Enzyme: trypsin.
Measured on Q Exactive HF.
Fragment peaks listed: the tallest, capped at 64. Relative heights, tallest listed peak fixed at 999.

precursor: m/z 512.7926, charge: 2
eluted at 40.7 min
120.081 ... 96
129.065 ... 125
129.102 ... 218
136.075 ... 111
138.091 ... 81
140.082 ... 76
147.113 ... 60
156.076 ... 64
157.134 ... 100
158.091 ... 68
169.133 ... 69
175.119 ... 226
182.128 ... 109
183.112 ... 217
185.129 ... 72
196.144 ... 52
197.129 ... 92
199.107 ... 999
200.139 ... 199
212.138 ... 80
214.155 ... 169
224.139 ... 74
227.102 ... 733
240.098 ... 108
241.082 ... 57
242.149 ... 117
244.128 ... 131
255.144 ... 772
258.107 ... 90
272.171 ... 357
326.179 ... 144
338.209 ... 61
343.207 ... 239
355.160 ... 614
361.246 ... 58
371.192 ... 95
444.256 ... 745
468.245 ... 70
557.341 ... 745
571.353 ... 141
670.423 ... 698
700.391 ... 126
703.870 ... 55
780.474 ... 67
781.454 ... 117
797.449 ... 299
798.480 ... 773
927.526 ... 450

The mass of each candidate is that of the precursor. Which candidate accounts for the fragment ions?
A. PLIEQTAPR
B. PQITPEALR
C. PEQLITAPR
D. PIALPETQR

Option C. Counting the matched b and y ions gives 5 for A, 2 for B, 11 for C and 2 for D.

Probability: 0.99
Peak annotations:
175.119  y1
272.171  y2
343.207  y3
444.256  y4
557.341  y5
670.423  y6
798.480  y7
927.526  y8
227.102  b2
355.160  b3
468.245  b4
158.091  y1-NH3
255.144  y2-NH3
326.179  y3-NH3
780.474  y7-H2O
781.454  y7-NH3
199.107  a2
214.155  QL-CO internal
240.098  EQ-H2O internal
242.149  QL internal
258.107  EQ internal
371.192  EQL internal